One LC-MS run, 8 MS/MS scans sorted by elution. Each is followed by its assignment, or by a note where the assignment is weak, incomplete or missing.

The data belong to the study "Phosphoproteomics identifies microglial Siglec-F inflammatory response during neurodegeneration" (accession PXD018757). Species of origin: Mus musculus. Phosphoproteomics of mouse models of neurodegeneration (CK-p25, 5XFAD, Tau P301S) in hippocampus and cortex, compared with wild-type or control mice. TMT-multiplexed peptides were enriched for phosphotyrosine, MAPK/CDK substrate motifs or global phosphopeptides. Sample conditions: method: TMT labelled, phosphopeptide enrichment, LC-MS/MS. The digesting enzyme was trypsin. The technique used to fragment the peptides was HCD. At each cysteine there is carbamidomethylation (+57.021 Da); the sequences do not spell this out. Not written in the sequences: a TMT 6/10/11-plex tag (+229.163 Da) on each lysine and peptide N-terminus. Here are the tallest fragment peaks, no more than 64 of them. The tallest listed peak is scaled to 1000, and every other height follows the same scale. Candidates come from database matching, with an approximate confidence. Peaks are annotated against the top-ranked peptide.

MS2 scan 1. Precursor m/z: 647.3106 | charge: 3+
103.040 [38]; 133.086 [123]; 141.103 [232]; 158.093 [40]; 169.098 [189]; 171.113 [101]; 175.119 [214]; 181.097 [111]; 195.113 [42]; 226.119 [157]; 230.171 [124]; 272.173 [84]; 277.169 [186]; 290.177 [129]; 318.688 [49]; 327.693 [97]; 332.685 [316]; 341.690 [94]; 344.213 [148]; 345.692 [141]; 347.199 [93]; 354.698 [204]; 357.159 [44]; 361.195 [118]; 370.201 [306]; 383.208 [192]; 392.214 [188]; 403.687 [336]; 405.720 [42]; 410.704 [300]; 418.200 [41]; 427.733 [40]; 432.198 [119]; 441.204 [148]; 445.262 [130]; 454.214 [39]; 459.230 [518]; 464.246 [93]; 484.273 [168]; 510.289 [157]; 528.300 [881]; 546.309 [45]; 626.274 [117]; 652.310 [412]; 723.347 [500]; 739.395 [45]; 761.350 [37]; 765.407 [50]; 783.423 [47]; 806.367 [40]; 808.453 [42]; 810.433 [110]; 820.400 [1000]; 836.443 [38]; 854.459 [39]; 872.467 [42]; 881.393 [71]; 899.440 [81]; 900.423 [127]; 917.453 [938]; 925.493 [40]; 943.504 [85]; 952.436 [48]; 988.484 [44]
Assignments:
175.119	y1
464.246	y4
652.310	y6
723.347	y7
820.400	y8
410.704	y8²⁺
917.453	y9
459.230	y9²⁺
988.484	y10
344.213	b1
445.262	b2
626.274	b3
881.393	b6
952.436	b7
158.093	y1-NH3
899.440	y9-H2O
900.423	y9-NH3
528.300	b3-H3PO4
806.367	b5-H2O
783.423	b6-H3PO4
854.459	b7-H3PO4
925.493	b8-H3PO4
141.103	internal AP-CO
169.098	internal AP
195.113	internal PP
226.119	internal PAG
357.159	internal PAGM
454.214	internal PPAGM
230.171	whole tag
Leading candidate: NTT[+79.9663]PTGAAPPAGMTSTR
Estimated confidence: 90%
Lower-ranked matches: NTTPT[+79.9663]GAAPPAGMTSTR (5%)
Same sequence; the site is what is uncertain.
Formula: C74[13C]4H132N22[15N]O30PS | Error: +1.4 ppm

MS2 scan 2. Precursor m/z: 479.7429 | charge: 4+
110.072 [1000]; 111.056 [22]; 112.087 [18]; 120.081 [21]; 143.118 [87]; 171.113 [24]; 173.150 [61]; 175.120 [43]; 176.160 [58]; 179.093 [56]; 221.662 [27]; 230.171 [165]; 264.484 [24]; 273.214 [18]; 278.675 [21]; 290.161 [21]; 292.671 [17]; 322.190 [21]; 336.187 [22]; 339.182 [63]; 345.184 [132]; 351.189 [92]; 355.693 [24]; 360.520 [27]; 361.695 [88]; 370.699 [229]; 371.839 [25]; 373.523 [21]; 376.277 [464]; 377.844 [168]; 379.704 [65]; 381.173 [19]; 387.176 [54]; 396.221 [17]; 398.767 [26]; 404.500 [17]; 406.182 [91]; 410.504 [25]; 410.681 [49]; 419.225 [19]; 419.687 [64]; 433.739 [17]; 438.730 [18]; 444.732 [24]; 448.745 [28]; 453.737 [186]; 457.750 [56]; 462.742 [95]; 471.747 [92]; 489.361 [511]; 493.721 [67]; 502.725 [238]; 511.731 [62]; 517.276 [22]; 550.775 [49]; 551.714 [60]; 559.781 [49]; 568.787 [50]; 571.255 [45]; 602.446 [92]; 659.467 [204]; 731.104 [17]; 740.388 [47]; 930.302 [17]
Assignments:
376.277	y1
489.361	y2
602.446	y3
659.467	y4
398.767	y5²⁺
292.671	b3-H3PO4²⁺
336.187	b4-H3PO4²⁺
419.687	b5-H3PO4²⁺
511.731	b7-H3PO4²⁺
551.714	b7-H2O²⁺
143.118	internal GL-CO
171.113	internal GL
110.072	immonium H
112.087	immonium R-NH3
230.171	whole tag
Leading candidate: S[+79.9663]RESS[+79.9663]PSHGLLK
Estimated confidence: 65%
Lower-ranked matches: SRES[+79.9663]S[+79.9663]PSHGLLK (15%); S[+79.9663]RESSPS[+79.9663]HGLLK (10%)
Same sequence; the site is what is uncertain.

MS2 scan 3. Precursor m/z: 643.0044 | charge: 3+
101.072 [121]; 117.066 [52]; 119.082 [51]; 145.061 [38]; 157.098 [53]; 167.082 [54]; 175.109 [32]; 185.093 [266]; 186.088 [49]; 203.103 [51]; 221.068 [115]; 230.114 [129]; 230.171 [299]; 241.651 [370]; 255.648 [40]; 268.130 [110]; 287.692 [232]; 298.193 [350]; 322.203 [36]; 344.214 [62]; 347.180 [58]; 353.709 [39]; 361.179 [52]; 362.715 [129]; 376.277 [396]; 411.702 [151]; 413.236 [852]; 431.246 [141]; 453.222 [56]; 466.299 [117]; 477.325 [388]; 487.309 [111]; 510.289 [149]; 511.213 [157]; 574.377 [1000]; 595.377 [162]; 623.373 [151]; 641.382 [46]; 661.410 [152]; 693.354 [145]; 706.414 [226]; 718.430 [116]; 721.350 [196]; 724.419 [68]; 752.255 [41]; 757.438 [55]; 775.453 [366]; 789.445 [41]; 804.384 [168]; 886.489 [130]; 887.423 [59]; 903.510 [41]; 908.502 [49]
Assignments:
376.277	y1
477.325	y2
574.377	y3
287.692	y3²⁺
661.410	y4
718.430	y5
775.453	y6
903.510	y7
344.214	b2
511.213	b3
721.350	b5
322.203	y4-H2O²⁺
757.438	y6-H2O
886.489	y7-NH3
413.236	b3-H3PO4
510.289	b4-H3PO4
623.373	b5-H3PO4
724.419	b6-H3PO4
804.384	b6-H2O
693.354	a5
117.066	internal GS-CO
145.061	internal GS
157.098	internal SP-CO
167.082	internal SP-H2O
175.109	internal TT-CO
185.093	internal SP
186.088	internal QG
203.103	internal TT
230.114	internal TQ
101.072	immonium Q
230.171	whole tag
Leading candidate: GGS[+79.9663]PLTTTQGGSPTK
Estimated confidence: 99%
Formula: C73[13C]8H138N19[15N]2O30P | Error: +2.5 ppm

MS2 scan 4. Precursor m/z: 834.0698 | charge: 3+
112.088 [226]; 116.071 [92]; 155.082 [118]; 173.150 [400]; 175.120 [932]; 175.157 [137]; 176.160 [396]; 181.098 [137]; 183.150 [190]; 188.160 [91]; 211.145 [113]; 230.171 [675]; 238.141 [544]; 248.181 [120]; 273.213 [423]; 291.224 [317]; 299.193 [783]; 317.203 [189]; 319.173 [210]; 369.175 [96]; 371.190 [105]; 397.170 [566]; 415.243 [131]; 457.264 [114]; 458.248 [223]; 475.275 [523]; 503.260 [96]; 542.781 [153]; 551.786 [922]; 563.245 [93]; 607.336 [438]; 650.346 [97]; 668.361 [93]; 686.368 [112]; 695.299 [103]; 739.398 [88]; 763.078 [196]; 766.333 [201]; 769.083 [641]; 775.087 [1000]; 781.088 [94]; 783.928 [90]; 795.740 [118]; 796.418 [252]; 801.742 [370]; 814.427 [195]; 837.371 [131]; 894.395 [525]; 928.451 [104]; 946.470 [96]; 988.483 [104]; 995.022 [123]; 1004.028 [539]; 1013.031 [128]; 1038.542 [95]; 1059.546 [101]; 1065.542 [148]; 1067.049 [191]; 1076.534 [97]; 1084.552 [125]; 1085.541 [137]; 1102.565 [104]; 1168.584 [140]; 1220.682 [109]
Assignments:
175.120	y1
475.275	y4
238.141	y4²⁺
503.260	y9²⁺
1102.565	y10
551.786	y10²⁺
397.170	b1
695.299	b5
766.333	b6
837.371	b7
894.395	b8
457.264	y4-H2O
458.248	y4-NH3
988.483	y9-NH3
1084.552	y10-H2O
1085.541	y10-NH3
542.781	y10-H2O²⁺
563.245	b3-H2O
668.361	b6-H3PO4
739.398	b7-H3PO4
796.418	b8-H3PO4
369.175	a1
112.088	immonium R-NH3
230.171	whole tag
Leading candidate: S[+79.9663]PSGGAAGPLLT[+79.9663]PSQSLDGSRR
Estimated confidence: 85%
Lower-ranked matches: something else (15%)
Formula: C95[13C]4H169N30[15N]O40P2 | Error: +6.1 ppm

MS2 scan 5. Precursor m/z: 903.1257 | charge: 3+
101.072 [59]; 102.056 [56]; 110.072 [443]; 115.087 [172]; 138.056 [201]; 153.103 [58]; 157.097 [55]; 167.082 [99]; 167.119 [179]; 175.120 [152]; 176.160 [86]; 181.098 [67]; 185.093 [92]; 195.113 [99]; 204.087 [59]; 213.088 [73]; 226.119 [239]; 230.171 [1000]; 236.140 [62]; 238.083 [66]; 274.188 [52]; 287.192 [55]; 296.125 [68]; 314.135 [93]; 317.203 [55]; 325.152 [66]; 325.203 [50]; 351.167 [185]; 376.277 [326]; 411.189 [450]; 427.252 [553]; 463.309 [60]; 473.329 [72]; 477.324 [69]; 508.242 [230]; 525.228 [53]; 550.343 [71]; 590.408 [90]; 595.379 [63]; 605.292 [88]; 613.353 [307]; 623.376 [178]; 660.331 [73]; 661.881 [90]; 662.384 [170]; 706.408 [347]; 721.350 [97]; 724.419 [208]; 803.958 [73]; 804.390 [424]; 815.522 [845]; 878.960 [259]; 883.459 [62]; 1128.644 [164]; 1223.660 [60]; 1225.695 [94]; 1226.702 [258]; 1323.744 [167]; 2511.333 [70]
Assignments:
376.277	y1
477.324	y2
590.408	y3
815.522	y5
1128.644	y8
1225.695	y9
613.353	y9²⁺
661.881	y10²⁺
287.192	b1
525.228	b3
721.350	b5
427.252	b3-H3PO4
623.376	b5-H3PO4
724.419	b6-H3PO4
804.390	b6-H2O
296.125	internal PTD-H2O
314.135	internal PTD
411.189	internal PPTD
508.242	internal PPPTD
605.292	internal PPPPTD
101.072	immonium Q
230.171	whole tag
Leading candidate: GAS[+79.9663]PVTPSTT[+79.9663]PPPPTDPQLTK
Estimated confidence: 65%
Lower-ranked matches: GAS[+79.9663]PVTPS[+79.9663]TTPPPPTDPQLTK (15%); GAS[+79.9663]PVTPST[+79.9663]TPPPPTDPQLTK (10%); GAS[+79.9663]PVT[+79.9663]PSTTPPPPTDPQLTK (5%)
Same sequence; the site is what is uncertain.

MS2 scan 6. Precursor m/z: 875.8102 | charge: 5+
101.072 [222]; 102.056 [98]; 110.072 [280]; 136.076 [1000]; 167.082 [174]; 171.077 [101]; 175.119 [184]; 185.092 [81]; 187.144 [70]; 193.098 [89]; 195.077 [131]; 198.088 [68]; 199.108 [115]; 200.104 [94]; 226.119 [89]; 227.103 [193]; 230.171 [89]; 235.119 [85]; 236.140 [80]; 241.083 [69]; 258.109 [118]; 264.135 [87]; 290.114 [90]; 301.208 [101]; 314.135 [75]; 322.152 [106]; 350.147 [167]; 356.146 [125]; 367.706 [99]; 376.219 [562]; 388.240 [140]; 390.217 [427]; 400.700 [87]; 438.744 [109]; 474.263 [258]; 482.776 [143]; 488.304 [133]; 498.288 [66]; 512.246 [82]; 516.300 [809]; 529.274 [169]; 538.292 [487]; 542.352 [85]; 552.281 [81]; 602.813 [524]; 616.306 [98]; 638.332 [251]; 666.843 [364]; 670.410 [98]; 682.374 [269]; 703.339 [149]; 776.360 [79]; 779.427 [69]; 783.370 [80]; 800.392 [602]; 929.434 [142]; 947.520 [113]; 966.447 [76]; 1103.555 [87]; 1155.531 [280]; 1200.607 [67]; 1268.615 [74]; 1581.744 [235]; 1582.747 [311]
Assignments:
175.119	y1
529.274	y4
616.306	y5
703.339	y6
800.392	y7
400.700	y7²⁺
929.434	y8
1155.531	y10
1268.615	y11
1581.744	y14
301.208	b1
388.240	b2
516.300	b3
512.246	y4-NH3
783.370	y7-NH3
498.288	b3-H2O
682.374	b5-H3PO4
779.427	b6-H3PO4
947.520	b8-H3PO4
488.304	a3
167.082	internal PS-H2O
185.092	internal PS
199.108	internal TP
200.104	internal AQ
226.119	internal QP
227.103	internal PE
235.119	internal HP
258.109	internal QE
314.135	internal TPD
322.152	internal HPS
350.147	internal PDH
356.146	internal PEE
101.072	immonium Q
102.056	immonium E
110.072	immonium H
136.076	immonium Y
230.171	whole tag
1582.747	y14+i
Leading candidate: ASQPS[+79.9663]PPAQEAGYSTLAQSYTPDHPSELPEEPSSPQER
Estimated confidence: 90%
Formula: C182[13C]4H282N48[15N]O71P | Error: +7.8 ppm

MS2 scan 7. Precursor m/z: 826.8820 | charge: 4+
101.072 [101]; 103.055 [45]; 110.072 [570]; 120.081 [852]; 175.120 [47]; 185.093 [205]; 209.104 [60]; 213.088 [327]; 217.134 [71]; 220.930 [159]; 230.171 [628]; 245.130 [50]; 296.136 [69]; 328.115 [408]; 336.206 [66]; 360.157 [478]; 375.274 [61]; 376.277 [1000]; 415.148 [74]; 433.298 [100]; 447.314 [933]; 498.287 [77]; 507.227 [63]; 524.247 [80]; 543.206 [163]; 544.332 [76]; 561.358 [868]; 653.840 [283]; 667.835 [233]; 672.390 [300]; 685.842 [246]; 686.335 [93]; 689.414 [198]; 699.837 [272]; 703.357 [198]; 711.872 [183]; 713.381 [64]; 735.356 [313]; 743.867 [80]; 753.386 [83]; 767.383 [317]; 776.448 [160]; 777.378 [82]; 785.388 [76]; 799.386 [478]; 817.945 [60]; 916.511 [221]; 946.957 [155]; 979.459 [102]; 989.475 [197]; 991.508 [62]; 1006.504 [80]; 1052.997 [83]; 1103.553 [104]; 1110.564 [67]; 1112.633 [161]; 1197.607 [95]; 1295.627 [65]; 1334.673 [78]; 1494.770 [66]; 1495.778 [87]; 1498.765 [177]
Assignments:
376.277	y1
447.314	y2
561.358	y3
689.414	y4
776.448	y5
1006.504	y7
1103.553	y8
777.378	b6
991.508	b8
544.332	y3-NH3
672.390	y4-NH3
989.475	y7-NH3
498.287	b3-CH4SO
713.381	b6-CH4SO
699.837	b12-H3PO4²⁺
735.356	b13-H3PO4²⁺
799.386	b14-H3PO4²⁺
185.093	internal PD-CO
209.104	internal HA
213.088	internal PD
217.134	internal PF-CO
245.130	internal PF
328.115	internal PDD
360.157	internal PFD
415.148	internal PDDS
507.227	internal PFDF
543.206	internal PDDSQ
101.072	immonium Q
110.072	immonium H
120.081	immonium F
230.171	whole tag
Leading candidate: M[+15.9949]GQAGSTISNS[+79.9663]HAQPFDFPDDSQNAK
Estimated confidence: 45%
Lower-ranked matches: M[+15.9949]GQAGSTIS[+79.9663]NSHAQPFDFPDDSQNAK (30%); M[+15.9949]GQAGST[+79.9663]ISNSHAQPFDFPDDSQNAK (10%)
Same sequence; the site is what is uncertain.

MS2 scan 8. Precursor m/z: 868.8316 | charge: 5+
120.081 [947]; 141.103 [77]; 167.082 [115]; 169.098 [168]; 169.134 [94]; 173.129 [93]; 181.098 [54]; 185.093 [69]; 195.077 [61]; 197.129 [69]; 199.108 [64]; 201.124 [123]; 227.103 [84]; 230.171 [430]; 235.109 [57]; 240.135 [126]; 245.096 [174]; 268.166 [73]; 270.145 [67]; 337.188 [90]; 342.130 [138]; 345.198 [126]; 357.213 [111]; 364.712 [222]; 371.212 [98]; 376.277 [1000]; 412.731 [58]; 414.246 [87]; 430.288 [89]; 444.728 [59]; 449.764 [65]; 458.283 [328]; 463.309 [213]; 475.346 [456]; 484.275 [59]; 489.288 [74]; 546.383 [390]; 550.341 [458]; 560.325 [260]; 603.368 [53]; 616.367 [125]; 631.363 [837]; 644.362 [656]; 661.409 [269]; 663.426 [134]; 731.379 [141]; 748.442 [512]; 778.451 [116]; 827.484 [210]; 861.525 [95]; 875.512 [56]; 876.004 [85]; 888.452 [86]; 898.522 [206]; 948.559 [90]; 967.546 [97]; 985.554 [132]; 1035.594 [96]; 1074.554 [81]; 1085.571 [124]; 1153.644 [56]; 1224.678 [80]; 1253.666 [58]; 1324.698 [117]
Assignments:
376.277	y1
463.309	y2
550.341	y3
663.426	y4
778.451	y5
875.512	y12²⁺
345.198	b1
458.283	b2
644.362	b3
888.452	b5
1074.554	b7
430.288	a2
616.367	a3
342.130	internal PED
120.081	immonium F
230.171	whole tag
Leading candidate: DLWPM[+15.9949]VSPEDTQSLSFSEES[+79.9663]PSKETSLDISSK
Estimated confidence: 30%
Lower-ranked matches: DLWPM[+15.9949]VS[+79.9663]PEDTQSLSFSEESPSKETSLDISSK (10%); DLWPM[+15.9949]VSPEDTQS[+79.9663]LSFSEESPSKETSLDISSK (10%); DLWPM[+15.9949]VSPEDTQSLS[+79.9663]FSEESPSKETSLDISSK (10%); something else (40%)
Same sequence; the site is what is uncertain.